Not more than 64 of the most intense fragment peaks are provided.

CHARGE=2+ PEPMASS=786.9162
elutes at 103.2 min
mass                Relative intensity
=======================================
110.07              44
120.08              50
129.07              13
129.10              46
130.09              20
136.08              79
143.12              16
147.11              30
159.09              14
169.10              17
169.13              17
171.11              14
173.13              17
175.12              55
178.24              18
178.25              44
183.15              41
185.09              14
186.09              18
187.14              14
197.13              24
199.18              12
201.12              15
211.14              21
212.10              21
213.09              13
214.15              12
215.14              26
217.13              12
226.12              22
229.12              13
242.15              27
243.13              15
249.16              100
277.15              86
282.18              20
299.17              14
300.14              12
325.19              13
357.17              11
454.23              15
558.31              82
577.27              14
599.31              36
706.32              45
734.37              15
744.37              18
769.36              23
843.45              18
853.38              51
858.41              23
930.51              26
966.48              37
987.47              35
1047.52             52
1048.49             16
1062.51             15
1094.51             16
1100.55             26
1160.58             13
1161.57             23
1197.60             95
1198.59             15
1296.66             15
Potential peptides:
1) LYVPLENWPAGWK (confidence 0.99)
Molecular formula: C78H109N17O18
Precursor error: +2.7 ppm
Matched intensity: 41%
Neutral mass: 1571.818 Da
What each peak is:
y1-H2O 129.10
y1-NH3 130.09
imm Y 136.08
y1 147.11
imm W 159.09
PAG internal 226.12
a2 249.16
b2 277.15
LEN internal 357.17
y5 558.31
y10^2+ 599.31
y6 744.37
y7 858.41
y8 987.47
y9 1100.55
y10 1197.60
y11 1296.66

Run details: Origin (species): Moorella thermoacetica ATCC 39073. Sample details: strain: ATCC 39073. Protease: trypsin. The instrument in this experiment was Orbitrap Fusion Lumos; ions were fragmented by HCD.